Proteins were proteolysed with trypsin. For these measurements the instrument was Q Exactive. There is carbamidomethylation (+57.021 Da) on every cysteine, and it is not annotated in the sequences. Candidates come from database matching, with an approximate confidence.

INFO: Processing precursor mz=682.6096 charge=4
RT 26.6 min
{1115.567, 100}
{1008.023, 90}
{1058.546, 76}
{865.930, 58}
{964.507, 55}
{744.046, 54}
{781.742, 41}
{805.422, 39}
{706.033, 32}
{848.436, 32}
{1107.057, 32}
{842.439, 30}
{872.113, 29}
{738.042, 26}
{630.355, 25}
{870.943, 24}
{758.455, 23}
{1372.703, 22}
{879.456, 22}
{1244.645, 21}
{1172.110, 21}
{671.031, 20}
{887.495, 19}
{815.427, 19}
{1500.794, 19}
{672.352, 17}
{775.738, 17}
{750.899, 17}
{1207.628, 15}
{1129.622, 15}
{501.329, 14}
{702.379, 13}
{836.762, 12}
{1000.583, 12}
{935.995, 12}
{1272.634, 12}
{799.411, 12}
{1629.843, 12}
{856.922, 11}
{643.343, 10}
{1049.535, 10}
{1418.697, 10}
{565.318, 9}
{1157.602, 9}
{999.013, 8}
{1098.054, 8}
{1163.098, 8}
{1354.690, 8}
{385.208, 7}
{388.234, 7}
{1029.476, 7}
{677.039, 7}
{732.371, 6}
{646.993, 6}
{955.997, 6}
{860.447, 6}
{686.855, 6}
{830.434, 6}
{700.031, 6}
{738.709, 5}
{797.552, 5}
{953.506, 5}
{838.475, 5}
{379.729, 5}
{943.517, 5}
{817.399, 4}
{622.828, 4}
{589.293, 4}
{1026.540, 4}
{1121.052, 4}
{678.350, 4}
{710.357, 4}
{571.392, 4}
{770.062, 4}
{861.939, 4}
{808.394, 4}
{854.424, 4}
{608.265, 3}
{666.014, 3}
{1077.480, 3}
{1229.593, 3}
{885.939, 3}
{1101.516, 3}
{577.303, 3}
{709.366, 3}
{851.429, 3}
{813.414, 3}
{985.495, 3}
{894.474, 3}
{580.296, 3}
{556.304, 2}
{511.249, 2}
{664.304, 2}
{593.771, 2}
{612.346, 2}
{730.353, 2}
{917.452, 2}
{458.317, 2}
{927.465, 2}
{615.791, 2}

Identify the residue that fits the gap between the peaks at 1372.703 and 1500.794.
They sit 128.091 apart, and that matches lysine (K) (residue mass 128.095).

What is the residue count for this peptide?
Residues: 25.

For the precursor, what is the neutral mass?
2726.409 Da. Working: subtract the proton mass 1.00728 from the m/z, then multiply by 4.

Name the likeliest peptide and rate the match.
1) IAEALNTSGLQEKQDELEKELAAAR | near certain

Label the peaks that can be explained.
379.729	y7++
385.208	b4
388.234	y4
556.304	y10-H2O++
565.318	y10++
622.828	y11++
630.355	y6
643.343	y17+++
672.352	y18+++
686.855	y12++
700.031	b19+++
706.033	y19+++
744.046	y20+++
750.899	y13++
758.455	y7
781.742	y21+++
805.422	y22+++
815.427	y14++
848.436	y23+++
870.943	y15-NH3++
872.113	y24+++
879.456	y15++
887.495	y8
935.995	y16++
955.997	y17-NH3++
964.507	y17++
985.495	b18++
999.013	y18-H2O++
1000.583	y9
1008.023	y18++
1049.535	b19++
1058.546	y19++
1107.057	y20-NH3++
1115.567	y20++
1129.622	y10
1163.098	y21-H2O++
1172.110	y21++
1207.628	y22++
1244.645	y11
1354.690	y12-H2O
1372.703	y12
1500.794	y13
1629.843	y14

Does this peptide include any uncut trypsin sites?
Number missed: 2, directly after K13 and K19.

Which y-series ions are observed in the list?
y4, y6, y7, y8, y9, y10, y11, y12, y13, y14, y15, y16, y17, y18, y19, y20, y21, y22, y23 and y24.